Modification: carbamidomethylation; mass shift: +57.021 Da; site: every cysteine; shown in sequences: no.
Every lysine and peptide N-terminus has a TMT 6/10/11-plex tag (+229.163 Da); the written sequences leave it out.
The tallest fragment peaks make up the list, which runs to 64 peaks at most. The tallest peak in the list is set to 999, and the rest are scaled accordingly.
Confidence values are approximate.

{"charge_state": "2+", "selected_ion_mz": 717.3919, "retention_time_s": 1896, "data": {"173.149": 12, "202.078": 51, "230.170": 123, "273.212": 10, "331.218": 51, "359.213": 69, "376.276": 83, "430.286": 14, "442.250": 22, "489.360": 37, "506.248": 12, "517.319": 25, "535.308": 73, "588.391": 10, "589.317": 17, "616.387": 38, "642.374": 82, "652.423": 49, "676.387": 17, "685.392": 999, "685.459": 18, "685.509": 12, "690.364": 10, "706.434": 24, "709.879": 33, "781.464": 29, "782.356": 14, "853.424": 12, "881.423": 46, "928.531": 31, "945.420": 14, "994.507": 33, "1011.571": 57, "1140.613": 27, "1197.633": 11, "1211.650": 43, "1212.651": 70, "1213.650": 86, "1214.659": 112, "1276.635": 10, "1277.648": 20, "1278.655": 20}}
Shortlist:
1. EM[+15.9949]FEYLK, confident, 99%
Theoretical neutral mass: 1432.7678 Da
Matched intensity: 67%
Neutral mass: 1432.769 Da
Assigned peaks: y1 at 376.276; y2 at 489.360; y3 at 652.423; y4 at 781.464; y5 at 928.531; b1 at 359.213; b2 at 506.248; b4 at 782.356; b5 at 945.420; y6-CH4SO at 1011.571; b2-CH4SO at 442.250; b3-CH4SO at 589.317; b5-CH4SO at 881.423; b6-CH4SO at 994.507; a1 at 331.218; parent-CH4SO++ at 685.392; cleaved tag at 230.170

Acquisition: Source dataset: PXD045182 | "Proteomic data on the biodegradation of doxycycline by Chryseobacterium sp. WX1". The sample under study is from Chryseobacterium sp. P567. Sample conditions: strain: WX1; material: cells; time: 24 h; medium: doxycycline degradation medium. Peptides were produced with trypsin as the protease. Acquisition details: instrument Orbitrap Exploris 480, fragmentation HCD.